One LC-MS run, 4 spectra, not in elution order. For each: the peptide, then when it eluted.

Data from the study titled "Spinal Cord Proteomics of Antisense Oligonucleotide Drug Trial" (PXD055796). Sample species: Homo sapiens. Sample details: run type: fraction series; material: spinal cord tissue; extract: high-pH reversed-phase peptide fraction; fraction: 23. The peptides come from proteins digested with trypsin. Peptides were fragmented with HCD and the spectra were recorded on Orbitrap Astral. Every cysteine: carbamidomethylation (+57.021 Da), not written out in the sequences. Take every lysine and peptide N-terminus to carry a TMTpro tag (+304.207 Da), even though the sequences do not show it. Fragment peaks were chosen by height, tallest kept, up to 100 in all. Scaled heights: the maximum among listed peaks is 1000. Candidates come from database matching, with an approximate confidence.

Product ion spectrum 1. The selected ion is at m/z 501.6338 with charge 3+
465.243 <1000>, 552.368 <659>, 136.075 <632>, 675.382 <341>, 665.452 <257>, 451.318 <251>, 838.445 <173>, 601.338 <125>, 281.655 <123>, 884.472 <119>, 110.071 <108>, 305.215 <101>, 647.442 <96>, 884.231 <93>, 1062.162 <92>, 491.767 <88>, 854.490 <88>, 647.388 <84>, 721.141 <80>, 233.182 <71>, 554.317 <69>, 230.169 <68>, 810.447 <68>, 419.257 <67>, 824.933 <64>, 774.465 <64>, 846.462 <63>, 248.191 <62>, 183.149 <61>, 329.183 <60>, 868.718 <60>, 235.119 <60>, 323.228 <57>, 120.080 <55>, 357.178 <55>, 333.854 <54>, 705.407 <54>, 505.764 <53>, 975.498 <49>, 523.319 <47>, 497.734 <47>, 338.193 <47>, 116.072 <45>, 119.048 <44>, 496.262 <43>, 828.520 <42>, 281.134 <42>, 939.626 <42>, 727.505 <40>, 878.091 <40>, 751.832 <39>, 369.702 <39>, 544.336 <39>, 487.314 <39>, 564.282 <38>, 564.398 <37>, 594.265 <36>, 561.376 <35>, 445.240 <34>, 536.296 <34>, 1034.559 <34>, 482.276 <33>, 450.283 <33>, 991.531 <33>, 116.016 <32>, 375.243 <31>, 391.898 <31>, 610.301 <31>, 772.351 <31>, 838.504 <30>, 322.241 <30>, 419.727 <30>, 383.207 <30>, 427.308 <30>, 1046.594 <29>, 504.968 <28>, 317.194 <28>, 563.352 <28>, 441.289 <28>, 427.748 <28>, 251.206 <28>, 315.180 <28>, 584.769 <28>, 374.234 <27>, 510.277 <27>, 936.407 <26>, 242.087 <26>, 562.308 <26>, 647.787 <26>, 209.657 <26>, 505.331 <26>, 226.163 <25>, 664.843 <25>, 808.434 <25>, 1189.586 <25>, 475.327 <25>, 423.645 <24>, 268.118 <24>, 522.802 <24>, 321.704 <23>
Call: CPLYITK
Match probability: 0.99
Peak identities: {"136.075": "Y immonium", "226.163": "y1^2", "305.215": "intact tag", "451.318": "y1", "465.243": "b1", "552.368": "y2", "647.388": "a3", "647.442": "y3-18", "665.452": "y3", "675.382": "b3", "810.447": "a4", "828.520": "y4", "838.445": "b4", "1034.559": "b6-18"}
Retention time: 6.6 min

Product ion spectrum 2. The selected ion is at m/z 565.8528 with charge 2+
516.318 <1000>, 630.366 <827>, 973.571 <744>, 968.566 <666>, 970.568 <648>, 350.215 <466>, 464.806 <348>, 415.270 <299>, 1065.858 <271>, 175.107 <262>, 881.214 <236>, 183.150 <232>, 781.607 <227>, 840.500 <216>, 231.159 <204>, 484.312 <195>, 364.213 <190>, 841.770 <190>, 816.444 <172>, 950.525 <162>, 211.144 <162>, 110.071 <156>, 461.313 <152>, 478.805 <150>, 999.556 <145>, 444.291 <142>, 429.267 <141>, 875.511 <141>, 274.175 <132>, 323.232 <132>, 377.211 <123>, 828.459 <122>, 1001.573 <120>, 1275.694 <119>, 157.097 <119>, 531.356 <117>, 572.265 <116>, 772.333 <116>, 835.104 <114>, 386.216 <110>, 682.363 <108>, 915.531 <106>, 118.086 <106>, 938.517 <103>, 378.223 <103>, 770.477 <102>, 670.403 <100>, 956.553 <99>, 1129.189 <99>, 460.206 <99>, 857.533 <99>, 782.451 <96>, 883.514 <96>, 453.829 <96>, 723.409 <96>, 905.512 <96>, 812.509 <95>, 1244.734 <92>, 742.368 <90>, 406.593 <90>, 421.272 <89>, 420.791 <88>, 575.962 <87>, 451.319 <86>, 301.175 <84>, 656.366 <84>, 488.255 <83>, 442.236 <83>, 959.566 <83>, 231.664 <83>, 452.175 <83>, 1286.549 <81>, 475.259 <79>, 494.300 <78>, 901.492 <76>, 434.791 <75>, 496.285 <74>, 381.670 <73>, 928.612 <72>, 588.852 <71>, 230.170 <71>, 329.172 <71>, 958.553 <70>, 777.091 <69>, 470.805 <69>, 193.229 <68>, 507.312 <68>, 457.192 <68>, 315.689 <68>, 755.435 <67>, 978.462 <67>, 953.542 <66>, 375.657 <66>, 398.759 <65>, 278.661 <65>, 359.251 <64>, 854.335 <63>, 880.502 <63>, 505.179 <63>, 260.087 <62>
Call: RWPIVGV
Match probability: 0.95
Peak identities: {"118.086": "y1", "157.097": "y2-18", "175.107": "y2", "274.175": "y3", "429.267": "b4^2", "461.313": "b1", "478.805": "b5^2", "484.312": "y5", "507.312": "b6^2", "630.366": "b2-17", "840.500": "b4-17", "857.533": "b4"}
Retention time: 8.7 min

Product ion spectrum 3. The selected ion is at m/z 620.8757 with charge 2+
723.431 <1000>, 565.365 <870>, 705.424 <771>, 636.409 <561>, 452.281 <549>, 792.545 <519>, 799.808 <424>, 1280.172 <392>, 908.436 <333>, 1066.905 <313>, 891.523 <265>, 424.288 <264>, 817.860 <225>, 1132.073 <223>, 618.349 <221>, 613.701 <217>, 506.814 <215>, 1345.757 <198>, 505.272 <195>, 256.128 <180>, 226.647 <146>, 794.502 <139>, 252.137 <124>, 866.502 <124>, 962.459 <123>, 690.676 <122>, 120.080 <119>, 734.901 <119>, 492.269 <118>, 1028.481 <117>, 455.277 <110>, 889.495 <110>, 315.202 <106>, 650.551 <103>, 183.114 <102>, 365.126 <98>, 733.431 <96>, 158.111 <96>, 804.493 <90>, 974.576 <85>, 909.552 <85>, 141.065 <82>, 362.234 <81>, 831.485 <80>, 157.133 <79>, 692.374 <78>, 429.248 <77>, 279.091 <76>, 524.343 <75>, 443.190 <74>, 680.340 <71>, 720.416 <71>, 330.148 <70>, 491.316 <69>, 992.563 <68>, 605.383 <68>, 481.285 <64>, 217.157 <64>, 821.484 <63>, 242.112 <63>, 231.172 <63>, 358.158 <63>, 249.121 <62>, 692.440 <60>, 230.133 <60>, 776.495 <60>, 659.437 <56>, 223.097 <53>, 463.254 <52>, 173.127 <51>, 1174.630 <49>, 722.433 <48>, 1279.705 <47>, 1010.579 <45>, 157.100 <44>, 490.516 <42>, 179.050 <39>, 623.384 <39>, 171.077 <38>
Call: FLASVSTVL
Match probability: 0.98
Peak identities: {"120.080": "F immonium", "231.172": "y2", "424.288": "a1", "452.281": "b1", "565.365": "b2", "636.409": "b3", "705.424": "b4-18", "723.431": "b4", "804.493": "b5-18", "891.523": "b6-18", "909.552": "b6", "992.563": "b7-18", "1010.579": "b7"}
Retention time: 15.4 min

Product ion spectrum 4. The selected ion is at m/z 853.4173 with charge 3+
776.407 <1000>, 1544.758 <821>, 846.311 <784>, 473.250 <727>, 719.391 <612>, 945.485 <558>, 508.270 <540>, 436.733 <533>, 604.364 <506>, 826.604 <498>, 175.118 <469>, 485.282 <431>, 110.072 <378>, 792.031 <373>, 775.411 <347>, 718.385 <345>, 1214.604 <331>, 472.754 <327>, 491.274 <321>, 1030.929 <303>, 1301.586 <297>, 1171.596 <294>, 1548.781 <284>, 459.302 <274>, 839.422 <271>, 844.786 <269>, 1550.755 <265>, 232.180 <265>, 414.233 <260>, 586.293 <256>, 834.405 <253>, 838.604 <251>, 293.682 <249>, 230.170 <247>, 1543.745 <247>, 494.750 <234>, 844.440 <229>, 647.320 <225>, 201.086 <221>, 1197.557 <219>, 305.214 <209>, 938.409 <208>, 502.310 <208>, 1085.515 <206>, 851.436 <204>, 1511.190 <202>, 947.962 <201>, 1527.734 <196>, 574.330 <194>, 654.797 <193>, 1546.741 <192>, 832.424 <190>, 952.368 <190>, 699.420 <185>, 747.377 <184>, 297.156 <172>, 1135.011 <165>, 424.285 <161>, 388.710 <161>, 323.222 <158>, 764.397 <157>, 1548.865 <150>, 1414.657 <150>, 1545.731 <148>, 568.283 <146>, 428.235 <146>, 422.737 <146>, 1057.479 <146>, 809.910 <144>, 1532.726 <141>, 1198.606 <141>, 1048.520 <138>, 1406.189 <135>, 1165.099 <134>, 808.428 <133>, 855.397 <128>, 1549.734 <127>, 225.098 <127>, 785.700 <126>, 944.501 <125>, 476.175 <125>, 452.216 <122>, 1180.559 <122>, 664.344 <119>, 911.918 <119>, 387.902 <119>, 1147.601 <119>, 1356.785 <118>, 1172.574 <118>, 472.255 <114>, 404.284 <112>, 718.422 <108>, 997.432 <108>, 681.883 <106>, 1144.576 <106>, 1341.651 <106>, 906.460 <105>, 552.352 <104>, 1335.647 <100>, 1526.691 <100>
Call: DALDGPAAEAEPEHSFDGLR[+0.9840]R
Match probability: 0.90
Peak identities: {"110.072": "H immonium", "175.118": "y1", "297.156": "internal GPAA", "305.214": "intact tag", "485.282": "y4-17", "491.274": "b2", "494.750": "y8^2", "502.310": "y4", "604.364": "b3", "719.391": "b4", "747.377": "y6-17", "764.397": "y6", "776.407": "b5", "834.405": "y7-17", "851.436": "y7", "911.918": "y17-17^2", "944.501": "b7", "1057.479": "b18^2", "1144.576": "b9", "1197.557": "y10-17", "1214.604": "y10", "1414.657": "y12", "1526.691": "y13-17"}
Retention time: 6.0 min